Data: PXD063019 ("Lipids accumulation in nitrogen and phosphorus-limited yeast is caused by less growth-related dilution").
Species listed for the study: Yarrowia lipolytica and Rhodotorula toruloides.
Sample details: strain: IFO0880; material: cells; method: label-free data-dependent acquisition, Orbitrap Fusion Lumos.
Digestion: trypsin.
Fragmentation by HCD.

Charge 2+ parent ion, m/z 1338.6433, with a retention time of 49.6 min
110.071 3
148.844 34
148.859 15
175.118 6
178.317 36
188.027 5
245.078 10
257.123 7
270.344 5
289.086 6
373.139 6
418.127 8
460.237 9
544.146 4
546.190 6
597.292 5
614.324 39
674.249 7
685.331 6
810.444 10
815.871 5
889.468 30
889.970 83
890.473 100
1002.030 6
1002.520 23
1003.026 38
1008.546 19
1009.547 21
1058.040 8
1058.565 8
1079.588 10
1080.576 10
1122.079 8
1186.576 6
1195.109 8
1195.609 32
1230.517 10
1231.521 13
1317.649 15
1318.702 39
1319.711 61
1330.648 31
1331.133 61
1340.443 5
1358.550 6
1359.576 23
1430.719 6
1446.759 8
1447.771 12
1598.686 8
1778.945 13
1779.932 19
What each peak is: imm(H) (110.07) | y1 (175.12) | b2 (289.09) | b3 (418.13) | b4 (546.19) | y6-NH3 (597.29) | y6 (614.32) | b5 (674.25) | y8 (810.44) | y18 2+ (889.47) | y20 2+ (1002.03) | y10 (1008.55) | y10 isotope (1009.55) | y11 (1079.59) | b10 (1230.52) | b10 isotope (1231.52) | y14 (1318.70) | y14 isotope (1319.71) | y15 (1446.76) | y15 isotope (1447.77)
Top hit: (ac)-MDEQQPQPPHQPAAAPTPVPGPSTR
How sure: 99%
PTMs: acetylation on the N-terminus; Monoisotopic mass: 2675.2762 Da; Backbone bonds with an ion: 12 of 24; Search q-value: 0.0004; Measured neutral mass: 2675.272 Da